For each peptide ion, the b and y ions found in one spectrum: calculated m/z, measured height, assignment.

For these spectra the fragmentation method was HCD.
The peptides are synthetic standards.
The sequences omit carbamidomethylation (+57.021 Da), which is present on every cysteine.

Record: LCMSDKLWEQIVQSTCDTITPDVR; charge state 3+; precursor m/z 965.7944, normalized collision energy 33
175.119, 15 = y1
274.122, 39 = b2
274.187, 100 = y2
405.162, 5 = b3
486.267, 51 = y4
587.315, 50 = y5
607.221, 5 = b5
632.796, 5 = y11^2
646.294, 30 = b10^2
700.399, 22 = y6
702.836, 10 = b11^2
735.316, 6 = b6
801.446, 39 = y7
848.400, 16 = b7
916.473, 23 = y8
1034.480, 16 = b8
1076.504, 32 = y9
1163.522, 11 = b9
1177.552, 20 = y10
1264.584, 46 = y11
1291.581, 22 = b10
1392.642, 29 = y12
1491.711, 12 = y13
1503.733, 5 = b12
1604.795, 5 = y14

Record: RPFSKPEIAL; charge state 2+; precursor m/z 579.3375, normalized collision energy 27
132.102, 3 = y1
203.139, 9 = y2
254.161, 4 = b2
316.223, 4 = y3
357.208, 2 = b6^2
401.230, 5 = b3
421.730, 17 = b7^2
445.266, 1 = y4
478.272, 100 = b8^2
488.262, 7 = b4
501.287, 1 = y9^2
513.790, 92 = b9^2
542.318, 10 = y5
616.357, 24 = b5
670.413, 1 = y6
713.409, 1 = b6
757.445, 1 = y7
842.452, 16 = b7
955.536, 6 = b8
1001.567, 5 = y9
1026.573, 1 = b9

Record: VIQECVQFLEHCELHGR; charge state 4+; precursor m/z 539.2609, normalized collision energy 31
175.119, 32 = y1
213.160, 65 = b2
232.140, 29 = y2
341.218, 13 = b3
369.199, 27 = y3
454.711, 82 = y7^2
482.283, 31 = y4
519.233, 39 = y8^2
575.775, 53 = y9^2
611.326, 32 = y5
649.309, 100 = y10^2
713.338, 60 = y11^2
762.872, 27 = y12^2
771.357, 51 = y6
772.355, 18 = b12^2
842.888, 25 = y13^2
908.416, 45 = y7
1037.458, 17 = y8

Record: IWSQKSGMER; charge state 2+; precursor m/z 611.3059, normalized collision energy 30
175.119, 20 = y1
300.171, 27 = b2
461.724, 42 = y8^2
492.223, 16 = y4
554.764, 57 = y9^2
579.255, 36 = y5
707.350, 27 = y6
835.409, 18 = y7
922.441, 100 = y8
1108.520, 7 = y9

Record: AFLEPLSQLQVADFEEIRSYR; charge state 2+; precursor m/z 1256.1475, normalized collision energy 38
175.119, 41 = y1
219.113, 100 = b2
332.197, 39 = b3
425.214, 21 = y3
461.239, 10 = b4
694.399, 22 = y5
823.442, 12 = y6
1026.031, 49 = y17^2
1099.553, 47 = y8

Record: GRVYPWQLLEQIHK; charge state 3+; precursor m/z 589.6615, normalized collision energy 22
147.113, 28 = y1
214.130, 2 = b2
238.634, 1 = b4^2
263.161, 3 = y4^2
284.172, 18 = y2
287.161, 24 = b5^2
313.198, 2 = b3
327.682, 3 = y5^2
380.200, 49 = b6^2
384.224, 20 = y6^2
397.256, 6 = y3
440.766, 28 = y7^2
444.230, 100 = b7^2
476.262, 35 = b4
500.772, 76 = b8^2
504.795, 15 = y8^2
525.314, 13 = y4
557.314, 22 = b9^2
573.314, 8 = b5
621.835, 8 = b10^2
646.362, 9 = y10^2
654.357, 58 = y5
685.864, 7 = b11^2
727.893, 1 = y11^2
742.406, 6 = b12^2
759.394, 35 = b6
767.441, 67 = y6
777.427, 2 = y12^2
810.936, 36 = b13^2
880.525, 66 = y7
887.452, 33 = b7
1000.536, 16 = b8
1008.584, 12 = y8
1113.620, 2 = b9
1194.663, 1 = y9
1483.806, 1 = b12